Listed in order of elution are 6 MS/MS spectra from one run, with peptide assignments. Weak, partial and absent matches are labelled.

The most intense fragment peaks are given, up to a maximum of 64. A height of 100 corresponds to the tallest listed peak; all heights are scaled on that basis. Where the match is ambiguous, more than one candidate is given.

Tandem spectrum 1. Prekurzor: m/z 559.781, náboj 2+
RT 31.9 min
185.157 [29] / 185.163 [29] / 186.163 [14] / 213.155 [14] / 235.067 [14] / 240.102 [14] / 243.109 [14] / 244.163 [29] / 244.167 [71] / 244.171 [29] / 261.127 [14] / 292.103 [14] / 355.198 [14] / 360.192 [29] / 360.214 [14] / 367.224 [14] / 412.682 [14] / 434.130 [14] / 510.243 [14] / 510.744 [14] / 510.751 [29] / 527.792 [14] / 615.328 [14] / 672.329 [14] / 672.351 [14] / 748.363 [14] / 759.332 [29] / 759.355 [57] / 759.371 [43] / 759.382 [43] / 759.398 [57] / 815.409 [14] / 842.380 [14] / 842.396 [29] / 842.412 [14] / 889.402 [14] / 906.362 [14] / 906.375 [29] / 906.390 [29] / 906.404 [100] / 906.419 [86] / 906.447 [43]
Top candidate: VIM[+15.9949]SGNQEPK [0.99]
Mods: oxidation on M3
Intensity explained: 33%
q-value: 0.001
Observed mass: 1117.547 Da
Interpreted peaks:
185.157 [29] ? / 185.163 [29] a2 / 186.163 [14] ? / 213.155 [14] ? / 235.067 [14] ? / 240.102 [14] ? / 243.109 [14] ? / 244.163 [29] ? / 244.167 [71] y2 / 244.171 [29] ? / 261.127 [14] ? / 292.103 [14] ? / 355.198 [14] y3-H2O / 360.192 [29] b3 / 360.214 [14] ? / 367.224 [14] ? / 412.682 [14] ? / 434.130 [14] ? / 510.243 [14] y9^2 / 510.744 [14] y9^2 13C / 510.751 [29] ? / 527.792 [14] ? / 615.328 [14] ? / 672.329 [14] y6 / 672.351 [14] ? / 748.363 [14] ? / 759.332 [29] ? / 759.355 [57] y7 / 759.371 [43] ? / 759.382 [43] ? / 759.398 [57] ? / 815.409 [14] ? / 842.380 [14] ? / 842.396 [29] y8-CH4SO / 842.412 [14] ? / 889.402 [14] ? / 906.362 [14] ? / 906.375 [29] ? / 906.390 [29] ? / 906.404 [100] y8 / 906.419 [86] ? / 906.447 [43] ?

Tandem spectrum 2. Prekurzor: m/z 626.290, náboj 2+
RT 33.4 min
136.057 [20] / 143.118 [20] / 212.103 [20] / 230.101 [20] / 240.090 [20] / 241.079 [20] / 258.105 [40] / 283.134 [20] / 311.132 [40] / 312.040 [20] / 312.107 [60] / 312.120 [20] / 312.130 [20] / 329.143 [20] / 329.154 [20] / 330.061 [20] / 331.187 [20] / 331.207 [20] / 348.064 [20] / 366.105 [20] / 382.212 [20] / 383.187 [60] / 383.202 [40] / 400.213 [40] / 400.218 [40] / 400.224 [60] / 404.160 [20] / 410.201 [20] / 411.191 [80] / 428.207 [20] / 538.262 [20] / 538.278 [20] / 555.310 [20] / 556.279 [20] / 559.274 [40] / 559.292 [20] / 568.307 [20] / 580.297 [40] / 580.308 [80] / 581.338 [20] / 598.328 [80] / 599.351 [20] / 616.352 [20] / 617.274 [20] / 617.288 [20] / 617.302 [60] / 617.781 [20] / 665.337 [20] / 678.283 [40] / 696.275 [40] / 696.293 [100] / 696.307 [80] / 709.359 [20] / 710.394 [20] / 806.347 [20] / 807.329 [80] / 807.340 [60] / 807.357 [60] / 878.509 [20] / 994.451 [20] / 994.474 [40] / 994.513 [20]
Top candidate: QEAVQPTSPS[+79.9663]K [0.70] or QEAVQPTS[+79.9663]PSK [0.25]
The peaks do not settle the modification site.
Observed mass: 1250.565 Da
Interpreted peaks under the best match:
136.057 [20] ? / 143.118 [20] ? / 212.103 [20] ? / 230.101 [20] ? / 240.090 [20] ? / 241.079 [20] b2-NH3 / 258.105 [40] b2 / 283.134 [20] ? / 311.132 [40] b3-H2O / 312.040 [20] ? / 312.107 [60] ? / 312.120 [20] b3-NH3 / 312.130 [20] ? / 329.143 [20] b3 / 329.154 [20] ? / 330.061 [20] ? / 331.187 [20] ? / 331.207 [20] ? / 348.064 [20] ? / 366.105 [20] ? / 382.212 [20] ? / 383.187 [60] internal PTSP / 383.202 [40] ? / 400.213 [40] ? / 400.218 [40] y4-H3PO4 / 400.224 [60] ? / 404.160 [20] y7-NH3^2 / 410.201 [20] b4-H2O / 411.191 [80] b4-NH3 / 428.207 [20] b4 / 538.262 [20] b5-H2O / 538.278 [20] ? / 555.310 [20] ? / 556.279 [20] b5 / 559.274 [40] ? / 559.292 [20] ? / 568.307 [20] ? / 580.297 [40] ? / 580.308 [80] ? / 581.338 [20] ? / 598.328 [80] y6-H3PO4 / 599.351 [20] ? / 616.352 [20] ? / 617.274 [20] precursor-H2O^2 / 617.288 [20] ? / 617.302 [60] ? / 617.781 [20] precursor-H2O^2 13C / 665.337 [20] ? / 678.283 [40] y6-H2O / 696.275 [40] ? / 696.293 [100] y6 / 696.307 [80] ? / 709.359 [20] ? / 710.394 [20] ? / 806.347 [20] y7-H2O / 807.329 [80] y7-NH3 / 807.340 [60] ? / 807.357 [60] ? / 878.509 [20] ? / 994.451 [20] y9 / 994.474 [40] ? / 994.513 [20] ?

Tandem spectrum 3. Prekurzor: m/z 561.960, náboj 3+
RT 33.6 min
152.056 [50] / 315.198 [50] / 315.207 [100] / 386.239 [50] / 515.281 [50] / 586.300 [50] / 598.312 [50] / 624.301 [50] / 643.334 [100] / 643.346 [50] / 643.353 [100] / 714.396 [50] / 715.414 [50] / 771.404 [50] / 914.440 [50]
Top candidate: KDEKPATAEAGAEAPAK [0.90]
Mods: none
Intensity explained: 33%
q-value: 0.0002
Observed mass: 1682.858 Da
Interpreted peaks:
152.056 [50] ? / 315.198 [50] y3 / 315.207 [100] ? / 386.239 [50] y4 / 515.281 [50] y5 / 586.300 [50] ? / 598.312 [50] b5 / 624.301 [50] ? / 643.334 [100] ? / 643.346 [50] y7 / 643.353 [100] ? / 714.396 [50] ? / 715.414 [50] ? / 771.404 [50] ? / 914.440 [50] y10

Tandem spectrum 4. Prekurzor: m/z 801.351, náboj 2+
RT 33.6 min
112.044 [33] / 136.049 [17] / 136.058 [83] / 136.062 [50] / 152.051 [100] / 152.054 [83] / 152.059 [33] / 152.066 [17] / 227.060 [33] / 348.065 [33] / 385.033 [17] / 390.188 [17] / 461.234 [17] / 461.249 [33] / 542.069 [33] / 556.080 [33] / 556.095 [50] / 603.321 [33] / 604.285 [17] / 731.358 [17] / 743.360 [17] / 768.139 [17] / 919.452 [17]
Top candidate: ATGGAGTS[+79.9663]TSGAAAAGDAK [0.35] or ATGGAGT[+79.9663]STSGAAAAGDAK [0.15] or AT[+79.9663]GGAGTSTSGAAAAGDAK [0.05] or something unlisted [0.45]
The peaks do not settle the modification site.
Observed mass: 1600.687 Da
Interpreted peaks under the best match:
112.044 [33] ? / 136.049 [17] ? / 136.058 [83] ? / 136.062 [50] ? / 152.051 [100] ? / 152.054 [83] ? / 152.059 [33] ? / 152.066 [17] ? / 227.060 [33] ? / 348.065 [33] ? / 385.033 [17] ? / 390.188 [17] ? / 461.234 [17] y5 / 461.249 [33] ? / 542.069 [33] ? / 556.080 [33] ? / 556.095 [50] ? / 603.321 [33] y7 / 604.285 [17] ? / 731.358 [17] y9 / 743.360 [17] ? / 768.139 [17] ? / 919.452 [17] y11

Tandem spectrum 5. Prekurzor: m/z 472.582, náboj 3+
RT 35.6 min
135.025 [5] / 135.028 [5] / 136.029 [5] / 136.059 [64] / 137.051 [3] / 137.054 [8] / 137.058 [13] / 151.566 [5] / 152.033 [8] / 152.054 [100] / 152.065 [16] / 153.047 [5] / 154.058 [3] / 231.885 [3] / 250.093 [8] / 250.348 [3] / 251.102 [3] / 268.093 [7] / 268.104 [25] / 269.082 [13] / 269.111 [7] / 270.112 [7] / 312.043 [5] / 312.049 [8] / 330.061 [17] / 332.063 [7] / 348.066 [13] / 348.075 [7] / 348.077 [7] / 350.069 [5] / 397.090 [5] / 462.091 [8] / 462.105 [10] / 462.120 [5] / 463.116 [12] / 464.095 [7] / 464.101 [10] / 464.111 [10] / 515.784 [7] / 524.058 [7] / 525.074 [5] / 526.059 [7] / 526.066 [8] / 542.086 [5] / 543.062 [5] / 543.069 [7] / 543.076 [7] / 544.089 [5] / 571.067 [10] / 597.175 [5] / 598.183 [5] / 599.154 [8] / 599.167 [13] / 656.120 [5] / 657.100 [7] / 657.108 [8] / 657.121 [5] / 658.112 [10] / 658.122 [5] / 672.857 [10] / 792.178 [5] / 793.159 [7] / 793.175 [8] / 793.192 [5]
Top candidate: AGEQVNTADVQKR [0.60] or something unlisted [0.40]
Observed mass: 1414.724 Da
Interpreted peaks:
135.025 [5] ? / 135.028 [5] ? / 136.029 [5] ? / 136.059 [64] ? / 137.051 [3] ? / 137.054 [8] ? / 137.058 [13] ? / 151.566 [5] ? / 152.033 [8] ? / 152.054 [100] ? / 152.065 [16] ? / 153.047 [5] ? / 154.058 [3] ? / 231.885 [3] ? / 250.093 [8] ? / 250.348 [3] ? / 251.102 [3] ? / 268.093 [7] ? / 268.104 [25] ? / 269.082 [13] ? / 269.111 [7] ? / 270.112 [7] ? / 312.043 [5] ? / 312.049 [8] ? / 330.061 [17] ? / 332.063 [7] ? / 348.066 [13] ? / 348.075 [7] ? / 348.077 [7] ? / 350.069 [5] ? / 397.090 [5] ? / 462.091 [8] ? / 462.105 [10] ? / 462.120 [5] ? / 463.116 [12] ? / 464.095 [7] ? / 464.101 [10] ? / 464.111 [10] ? / 515.784 [7] y9^2 / 524.058 [7] ? / 525.074 [5] ? / 526.059 [7] ? / 526.066 [8] ? / 542.086 [5] ? / 543.062 [5] ? / 543.069 [7] ? / 543.076 [7] ? / 544.089 [5] ? / 571.067 [10] ? / 597.175 [5] ? / 598.183 [5] ? / 599.154 [8] ? / 599.167 [13] ? / 656.120 [5] ? / 657.100 [7] ? / 657.108 [8] ? / 657.121 [5] ? / 658.112 [10] ? / 658.122 [5] ? / 672.857 [10] y12^2 / 792.178 [5] ? / 793.159 [7] ? / 793.175 [8] ? / 793.192 [5] ?

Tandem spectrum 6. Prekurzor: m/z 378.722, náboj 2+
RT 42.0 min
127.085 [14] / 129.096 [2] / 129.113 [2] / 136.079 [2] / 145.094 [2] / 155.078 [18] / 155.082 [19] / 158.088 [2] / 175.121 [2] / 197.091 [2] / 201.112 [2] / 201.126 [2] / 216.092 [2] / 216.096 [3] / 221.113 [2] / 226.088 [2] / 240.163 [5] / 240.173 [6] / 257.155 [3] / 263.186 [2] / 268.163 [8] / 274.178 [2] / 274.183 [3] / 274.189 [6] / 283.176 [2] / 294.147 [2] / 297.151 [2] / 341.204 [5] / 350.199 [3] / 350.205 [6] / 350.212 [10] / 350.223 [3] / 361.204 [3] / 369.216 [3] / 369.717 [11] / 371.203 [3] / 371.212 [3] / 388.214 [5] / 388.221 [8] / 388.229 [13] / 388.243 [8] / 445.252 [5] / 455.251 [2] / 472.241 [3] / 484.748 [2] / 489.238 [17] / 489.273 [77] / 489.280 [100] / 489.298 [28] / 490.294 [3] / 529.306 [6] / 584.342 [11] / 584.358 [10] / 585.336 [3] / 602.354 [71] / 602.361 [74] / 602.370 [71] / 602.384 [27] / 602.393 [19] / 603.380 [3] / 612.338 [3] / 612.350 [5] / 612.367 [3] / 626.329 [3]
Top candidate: GPLTNVR [0.99]
Mods: none
Intensity explained: 39%
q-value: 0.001
Observed mass: 755.429 Da
Interpreted peaks:
127.085 [14] a2 / 129.096 [2] ? / 129.113 [2] Imm-R / 136.079 [2] ? / 145.094 [2] ? / 155.078 [18] ? / 155.082 [19] b2 / 158.088 [2] ? / 175.121 [2] y1 / 197.091 [2] ? / 201.112 [2] ? / 201.126 [2] ? / 216.092 [2] ? / 216.096 [3] ? / 221.113 [2] ? / 226.088 [2] ? / 240.163 [5] ? / 240.173 [6] a3 / 257.155 [3] ? / 263.186 [2] ? / 268.163 [8] b3 / 274.178 [2] ? / 274.183 [3] ? / 274.189 [6] y2 / 283.176 [2] ? / 294.147 [2] ? / 297.151 [2] ? / 341.204 [5] y6-H2O^2 / 350.199 [3] ? / 350.205 [6] ? / 350.212 [10] y6^2 / 350.223 [3] ? / 361.204 [3] ? / 369.216 [3] b4 / 369.717 [11] precursor-H2O^2 / 371.203 [3] y3-NH3 / 371.212 [3] ? / 388.214 [5] ? / 388.221 [8] ? / 388.229 [13] y3 / 388.243 [8] ? / 445.252 [5] ? / 455.251 [2] ? / 472.241 [3] ? / 484.748 [2] ? / 489.238 [17] ? / 489.273 [77] ? / 489.280 [100] y4 / 489.298 [28] ? / 490.294 [3] ? / 529.306 [6] ? / 584.342 [11] ? / 584.358 [10] y5-H2O / 585.336 [3] y5-NH3 / 602.354 [71] ? / 602.361 [74] y5 / 602.370 [71] ? / 602.384 [27] ? / 602.393 [19] ? / 603.380 [3] ? / 612.338 [3] ? / 612.350 [5] ? / 612.367 [3] ? / 626.329 [3] ?

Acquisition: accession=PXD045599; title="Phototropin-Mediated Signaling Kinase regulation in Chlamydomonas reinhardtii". organism=Chlamydomonas reinhardtii. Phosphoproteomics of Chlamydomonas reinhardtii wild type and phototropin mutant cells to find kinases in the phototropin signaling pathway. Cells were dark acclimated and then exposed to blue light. The digesting enzyme was trypsin. Measurements were performed with TripleTOF 5600 as the instrument.